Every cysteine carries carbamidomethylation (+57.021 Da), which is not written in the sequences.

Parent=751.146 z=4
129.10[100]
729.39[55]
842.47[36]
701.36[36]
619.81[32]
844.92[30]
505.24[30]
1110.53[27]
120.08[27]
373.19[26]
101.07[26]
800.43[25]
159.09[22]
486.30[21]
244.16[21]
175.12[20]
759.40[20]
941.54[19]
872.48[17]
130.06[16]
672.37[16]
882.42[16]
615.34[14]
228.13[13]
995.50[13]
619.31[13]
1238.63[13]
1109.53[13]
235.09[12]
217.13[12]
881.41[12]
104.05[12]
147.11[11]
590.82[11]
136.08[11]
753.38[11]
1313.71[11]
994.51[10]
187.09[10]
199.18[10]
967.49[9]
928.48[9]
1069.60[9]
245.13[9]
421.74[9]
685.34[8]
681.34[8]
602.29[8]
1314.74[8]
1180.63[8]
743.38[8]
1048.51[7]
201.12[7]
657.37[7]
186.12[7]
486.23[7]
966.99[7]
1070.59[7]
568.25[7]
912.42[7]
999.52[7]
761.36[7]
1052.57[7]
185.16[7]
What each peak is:
m/z 101.07: Q immonium
m/z 104.05: M immonium
m/z 120.08: F immonium
m/z 129.10: y1-H2O
m/z 147.11: y1
m/z 159.09: W immonium
m/z 186.12: internal GK
m/z 217.13: internal PF-CO
m/z 228.13: internal VQ
m/z 244.16: y2
m/z 245.13: internal PF
m/z 373.19: b3-NH3
m/z 421.74: y8^2+
m/z 486.30: y5
m/z 505.24: b4
m/z 602.29: b5
m/z 615.34: y6
m/z 657.37: y12^2+
m/z 701.36: b6
m/z 729.39: y7
m/z 743.38: b13-NH3^2+
m/z 800.43: b7
m/z 842.47: y8
m/z 844.92: b14^2+
m/z 928.48: b8
m/z 941.54: y9
m/z 966.99: b16^2+
m/z 967.49: b16^2+ isotope
m/z 999.52: b9
m/z 1052.57: y10-NH3
m/z 1069.60: y10
m/z 1313.71: y12
Proposed peptides:
  KFNDPVVQADM[Oxidation]KLWPFQVINEGGKPK [confident]
Modified residues: oxidation on M11 | Chemical formula: C138H213N35O38S | Explained intensity: 62% | Backbone bonds with an ion: 15 of 25 | Protein match: Heat shock 70 kDa protein 1-like (HSPA1L, P34931) | Measured neutral mass: 3000.555 Da | Order not fixed by the main ion series: K1-D4, D10-W14, P15-F16, G22-K24

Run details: Taxon: Homo sapiens. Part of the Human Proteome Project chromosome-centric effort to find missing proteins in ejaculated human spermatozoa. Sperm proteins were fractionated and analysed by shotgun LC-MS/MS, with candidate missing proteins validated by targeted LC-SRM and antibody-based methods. Recorded for this sample: material: ejaculated spermatozoa. The digesting enzyme was trypsin. Peptide fragmentation: HCD.